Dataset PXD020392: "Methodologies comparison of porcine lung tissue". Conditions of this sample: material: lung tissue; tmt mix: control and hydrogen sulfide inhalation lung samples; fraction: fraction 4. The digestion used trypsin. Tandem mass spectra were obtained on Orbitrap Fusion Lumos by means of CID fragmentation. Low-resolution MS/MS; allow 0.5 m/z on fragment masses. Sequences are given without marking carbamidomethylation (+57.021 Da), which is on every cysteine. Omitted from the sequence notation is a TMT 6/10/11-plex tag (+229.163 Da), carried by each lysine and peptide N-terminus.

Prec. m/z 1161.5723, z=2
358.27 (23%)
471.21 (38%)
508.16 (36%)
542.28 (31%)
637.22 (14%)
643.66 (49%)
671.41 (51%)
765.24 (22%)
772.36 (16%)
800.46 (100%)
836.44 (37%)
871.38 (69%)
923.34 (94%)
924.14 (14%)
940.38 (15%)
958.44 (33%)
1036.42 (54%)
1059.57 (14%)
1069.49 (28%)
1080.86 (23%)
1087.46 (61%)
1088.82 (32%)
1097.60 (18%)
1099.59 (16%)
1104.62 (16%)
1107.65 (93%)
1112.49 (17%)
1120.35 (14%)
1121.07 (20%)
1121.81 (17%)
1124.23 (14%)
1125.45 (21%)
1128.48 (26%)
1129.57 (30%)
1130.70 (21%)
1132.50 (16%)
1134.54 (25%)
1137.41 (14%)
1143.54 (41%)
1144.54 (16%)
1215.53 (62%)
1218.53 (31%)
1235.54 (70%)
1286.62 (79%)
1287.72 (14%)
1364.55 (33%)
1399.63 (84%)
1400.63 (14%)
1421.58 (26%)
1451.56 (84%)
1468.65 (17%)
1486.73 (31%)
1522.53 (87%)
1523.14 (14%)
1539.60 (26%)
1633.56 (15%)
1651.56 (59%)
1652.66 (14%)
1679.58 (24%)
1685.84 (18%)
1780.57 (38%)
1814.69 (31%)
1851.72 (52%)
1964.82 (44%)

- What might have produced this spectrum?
  1) QLAEEASEQALSAQEGFER (99%)

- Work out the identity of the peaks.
  y4 508.16; y5 637.22; y6 765.24; y7 836.44; y8 923.34; y9 1036.42; y10 1107.65; y11 1235.54; y12 1364.55; y13 1451.56; y14 1522.53; y15 1651.56; y16 1780.57; y17 1851.72; y18 1964.82; b1 358.27; b2 471.21; b3 542.28; b4 671.41; b5 800.46; b6 871.38; b7 958.44; b8 1087.46; b9 1215.53; b10 1286.62; b11 1399.63; b12 1486.73; b14 1685.84; b15 1814.69; y15-H2O 1633.56; b7-H2O 940.38; b8-H2O 1069.49; b12-H2O 1468.65; a5 772.36; a8 1059.57; b10 isotope 1287.72; b11 isotope 1400.63; y15 isotope 1652.66

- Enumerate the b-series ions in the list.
  b1, b2, b3, b4, b5, b6, b7, b8, b9, b10, b11, b12, b14 and b15.